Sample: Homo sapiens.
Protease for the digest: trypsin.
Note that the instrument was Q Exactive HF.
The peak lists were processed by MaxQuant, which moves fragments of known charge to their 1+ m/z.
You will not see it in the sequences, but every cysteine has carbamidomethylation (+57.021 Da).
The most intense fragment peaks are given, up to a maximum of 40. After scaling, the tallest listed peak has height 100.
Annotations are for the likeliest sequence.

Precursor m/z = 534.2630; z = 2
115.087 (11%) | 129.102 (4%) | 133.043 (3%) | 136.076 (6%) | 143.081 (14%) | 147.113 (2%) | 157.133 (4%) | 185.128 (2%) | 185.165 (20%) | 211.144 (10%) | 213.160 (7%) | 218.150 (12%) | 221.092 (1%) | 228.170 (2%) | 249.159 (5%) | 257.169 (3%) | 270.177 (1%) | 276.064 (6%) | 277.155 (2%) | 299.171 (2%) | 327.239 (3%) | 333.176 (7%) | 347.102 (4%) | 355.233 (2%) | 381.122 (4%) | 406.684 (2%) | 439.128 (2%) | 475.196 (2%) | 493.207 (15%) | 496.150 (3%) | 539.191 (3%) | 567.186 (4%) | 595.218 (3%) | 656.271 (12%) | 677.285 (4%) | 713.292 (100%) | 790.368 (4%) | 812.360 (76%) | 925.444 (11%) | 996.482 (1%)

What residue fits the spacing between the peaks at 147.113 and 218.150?
gap=71.037; residue=alanine (A); residue mass=71.037

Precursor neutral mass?
Using (m/z − 1.00728) × 2, the mass is 1066.511 Da.

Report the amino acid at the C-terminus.
K, lysine.

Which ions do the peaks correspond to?
mz,ion
713.29,y6
812.36,y7
185.17,int. IV-CO
493.21,y4
143.08,b2
656.27,y5
218.15,y2
115.09,a2
925.44,y8
213.16,int. IV
333.18,y3
136.08,imm Y
276.06,int. CD
157.13,int. AI-CO
381.12,int. GYC
347.10,int. CDA
129.10,y1-H2O
133.04,imm C(cam)
496.15,int. GYCD
327.24,a4
147.11,y1
406.68,y7++
185.13,int. AI
355.23,b4
439.13,int. YCD
475.20,y4-H2O
228.17,a3
996.48,y9
221.09,int. GY

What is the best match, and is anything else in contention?
- AAIVGYCDAK - 99%

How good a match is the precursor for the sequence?
Taking 534.2631 as the calculated m/z, the error equals -0.3 ppm.